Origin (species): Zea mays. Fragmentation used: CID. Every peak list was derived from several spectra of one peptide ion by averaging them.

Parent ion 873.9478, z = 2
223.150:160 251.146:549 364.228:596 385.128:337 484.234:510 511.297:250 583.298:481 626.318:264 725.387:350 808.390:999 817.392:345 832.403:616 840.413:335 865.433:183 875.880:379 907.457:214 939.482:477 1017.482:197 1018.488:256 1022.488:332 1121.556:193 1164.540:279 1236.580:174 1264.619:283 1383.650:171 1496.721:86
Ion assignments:
808.390: y7
907.457: y8
1022.488: y9
1121.556: y10
1236.580: y11
1383.650: y12
1496.721: y13
817.392: y14^2
251.146: b2
364.228: b3
511.297: b4
626.318: b5
725.387: b6
840.413: b7
939.482: b8
223.150: a2
865.433: prec-NH3^2
Rank 1: IHLFDVDVPGNMVYK, confident
PTMs: none
Elemental formula: C81H123N19O22S
Monoisotopic mass: 1745.8811 Da
Intensity explained: 63%
Residues whose order the peaks leave open: P9-K15